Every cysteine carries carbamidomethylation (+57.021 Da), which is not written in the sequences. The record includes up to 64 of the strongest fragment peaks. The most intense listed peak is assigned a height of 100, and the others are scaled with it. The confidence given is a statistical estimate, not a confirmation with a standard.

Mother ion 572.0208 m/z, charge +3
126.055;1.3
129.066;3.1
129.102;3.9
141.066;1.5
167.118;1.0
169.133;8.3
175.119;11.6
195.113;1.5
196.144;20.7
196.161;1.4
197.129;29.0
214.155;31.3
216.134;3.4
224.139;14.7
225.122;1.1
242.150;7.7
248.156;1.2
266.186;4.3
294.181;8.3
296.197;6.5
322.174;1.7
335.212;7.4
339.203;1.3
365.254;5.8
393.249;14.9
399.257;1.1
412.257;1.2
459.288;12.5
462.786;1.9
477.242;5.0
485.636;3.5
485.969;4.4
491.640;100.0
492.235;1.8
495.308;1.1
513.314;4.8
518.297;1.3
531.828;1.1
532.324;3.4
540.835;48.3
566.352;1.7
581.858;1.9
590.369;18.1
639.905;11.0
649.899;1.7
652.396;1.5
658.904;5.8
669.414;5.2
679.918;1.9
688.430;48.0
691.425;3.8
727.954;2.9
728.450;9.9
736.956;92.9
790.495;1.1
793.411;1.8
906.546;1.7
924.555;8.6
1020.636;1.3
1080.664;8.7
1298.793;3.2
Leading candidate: QLPPVVPVSKPGALRR, probability 0.99
Calculated monoisotopic mass: 1713.0414 Da
Precursor error: -0.5 ppm
Matched intensity: 85%
Source protein: Telethonin (TCAP, O15273)
Residues: 139-154
Precursor neutral mass: 1713.041 Da
Order taken from the database: Q1-L2, P7-S9, P11-R15
Assignments: [(129.066, "internal-GA"), (167.118, "internal-PP-CO"), (169.133, "internal-PV-CO"), (175.119, "y1+"), (195.113, "internal-PP"), (197.129, "internal-PV"), (214.155, "a2+"), (216.134, "internal-SK"), (224.139, "b2-H2O+"), (225.122, "b2-NH3+"), (242.150, "b2+"), (294.181, "internal-PPV"), (296.197, "internal-PVV"), (322.174, "b3-NH3+"), (335.212, "y6++"), (339.203, "b3+"), (393.249, "internal-PPVV"), (399.257, "y7++"), (412.257, "internal-PVSK"), (459.288, "y13+++"), (491.640, "y14+++"), (518.297, "b5-NH3+"), (531.828, "y10-H2O++"), (532.324, "y10-NH3++"), (540.835, "y10++"), (581.858, "y11-NH3++"), (590.369, "y11++"), (639.905, "y12++"), (669.414, "y6+"), (679.918, "y13-NH3++"), (688.430, "y13++"), (727.954, "y14-H2O++"), (728.450, "y14-NH3++"), (736.956, "y14++"), (1080.664, "y10+")]

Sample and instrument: Taxon: Homo sapiens. The protein sample was treated with trypsin for digestion. Tandem mass spectra were obtained by HCD.